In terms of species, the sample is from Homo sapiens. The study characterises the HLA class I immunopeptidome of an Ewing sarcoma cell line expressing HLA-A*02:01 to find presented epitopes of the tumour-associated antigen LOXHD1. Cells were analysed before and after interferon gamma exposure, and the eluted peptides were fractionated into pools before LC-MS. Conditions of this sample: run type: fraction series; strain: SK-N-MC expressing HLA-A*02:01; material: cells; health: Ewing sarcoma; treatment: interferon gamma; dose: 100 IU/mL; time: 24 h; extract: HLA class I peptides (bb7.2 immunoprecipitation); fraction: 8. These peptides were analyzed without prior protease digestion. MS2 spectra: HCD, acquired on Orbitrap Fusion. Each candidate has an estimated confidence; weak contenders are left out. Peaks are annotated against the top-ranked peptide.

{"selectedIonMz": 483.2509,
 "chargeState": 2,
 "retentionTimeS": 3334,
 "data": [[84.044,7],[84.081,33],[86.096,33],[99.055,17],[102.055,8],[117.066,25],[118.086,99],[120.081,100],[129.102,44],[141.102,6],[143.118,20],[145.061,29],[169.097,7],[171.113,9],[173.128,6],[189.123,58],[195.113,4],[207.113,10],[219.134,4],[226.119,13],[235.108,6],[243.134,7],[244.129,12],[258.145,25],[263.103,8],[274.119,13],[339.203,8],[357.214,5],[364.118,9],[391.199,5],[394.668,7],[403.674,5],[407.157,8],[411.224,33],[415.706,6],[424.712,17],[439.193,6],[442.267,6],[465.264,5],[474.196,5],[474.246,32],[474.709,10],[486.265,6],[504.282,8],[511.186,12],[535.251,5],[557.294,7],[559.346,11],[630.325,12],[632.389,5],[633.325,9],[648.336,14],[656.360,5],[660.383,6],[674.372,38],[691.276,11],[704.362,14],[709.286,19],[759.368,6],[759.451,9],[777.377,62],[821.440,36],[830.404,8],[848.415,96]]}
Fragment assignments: 118.086 -> y1, 189.123 -> y2, 559.346 -> y5, 674.372 -> y6, 821.440 -> y7, 411.224 -> y7++, 145.061 -> b2, 407.157 -> b4, 535.251 -> b5, 648.336 -> b6, 777.377 -> b7, 848.415 -> b8, 424.712 -> b8++, 171.113 -> y2-H2O, 656.360 -> y6-H2O, 274.119 -> b3-H2O, 630.325 -> b6-H2O, 759.368 -> b7-H2O, 830.404 -> b8-H2O, 415.706 -> b8-H2O++, 117.066 -> a2, 474.246 -> p-H2O++, 207.113 -> internal SF-CO, 235.108 -> internal SF, 243.134 -> internal LE, 244.129 -> internal DK, 263.103 -> internal FD, 357.214 -> internal DKL, 391.199 -> internal FDK, 442.267 -> internal KLEA, 504.282 -> internal FDKL, 84.044 -> imm. E-H2O, 84.081 -> imm. K-NH3, 86.096 -> imm. L/I, 102.055 -> imm. E, 120.081 -> imm. F
Hits:
* GSFDKLEAV 99%
Modified residues: none | Chemical formula: C43H68N10O15 | Theoretical neutral mass: 964.4866 Da | Mass error: +0.7 ppm | Explained intensity: 74% | Bond coverage: 7 of 8 | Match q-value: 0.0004 | Species: Homo sapiens | Residues the ladder does not order: G1-S2